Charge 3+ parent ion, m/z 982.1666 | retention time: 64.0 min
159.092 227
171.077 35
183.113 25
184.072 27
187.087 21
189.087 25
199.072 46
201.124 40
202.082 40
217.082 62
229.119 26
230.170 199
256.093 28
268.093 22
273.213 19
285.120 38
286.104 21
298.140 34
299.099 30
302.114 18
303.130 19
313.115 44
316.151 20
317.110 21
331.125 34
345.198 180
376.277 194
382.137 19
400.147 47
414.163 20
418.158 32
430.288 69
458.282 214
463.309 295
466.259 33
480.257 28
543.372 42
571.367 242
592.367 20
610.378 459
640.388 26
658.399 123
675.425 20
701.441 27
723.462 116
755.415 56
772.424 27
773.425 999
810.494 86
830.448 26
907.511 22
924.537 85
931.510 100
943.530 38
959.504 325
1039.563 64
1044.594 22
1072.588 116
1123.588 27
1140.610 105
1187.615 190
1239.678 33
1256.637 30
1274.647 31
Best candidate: (+229.16)-DLLSDWLDSTGGSEVTDNSIFSK(+229.16)
Certainty: confident
Could also be: none in contention
Molecular formula: C123[13C]8H204N28[15N]2O46; Precursor error: +0.8 ppm; Share of listed intensity explained: 92%; Neutral mass: 2943.478 Da; Order taken from the database: T10-E14
Matched peaks:
- 159.09: immonium W
- 171.08: internal-ST-H2O
- 183.11: internal-LS-H2O
- 184.07: internal-NS-H2O
- 189.09: internal-ST
- 199.07: internal-SE-H2O
- 201.12: internal-LS
- 202.08: internal-NS
- 217.08: internal-SE
- 229.12: internal-LD
- 230.17: intact tag
- 298.14: internal-LSD-H2O
- 299.10: internal-DNS-H2O
- 302.11: internal-DW
- 303.13: internal-STGG
- 313.12: internal-TDN-H2O
- 316.15: internal-LSD
- 317.11: internal-DNS
- 331.13: internal-TDN
- 345.20: b1
- 376.28: y1
- 418.16: internal-TDNS
- 430.29: a2
- 458.28: b2
- 463.31: y2
- 543.37: a3
- 571.37: b3
- 592.37: y3-H2O
- 610.38: y3
- 640.39: b4-H2O
- 658.40: b4
- 723.46: y4
- 755.42: b5-H2O
- 773.43: b5
- 810.49: y5
- 907.51: y6-NH3
- 924.54: y6
- 931.51: a6
- 959.50: b6
- 1039.56: y7
- 1044.59: a7
- 1072.59: b7
- 1123.59: y8-NH3
- 1140.61: y8
- 1187.62: b8
- 1239.68: y9
- 1256.64: b9-H2O
- 1274.65: b9

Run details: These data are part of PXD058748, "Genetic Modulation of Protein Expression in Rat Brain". The sample comes from Rattus norvegicus. Sample conditions: material: whole brain. Protein digestion was performed with trypsin. Instrument: Orbitrap Fusion, HCD.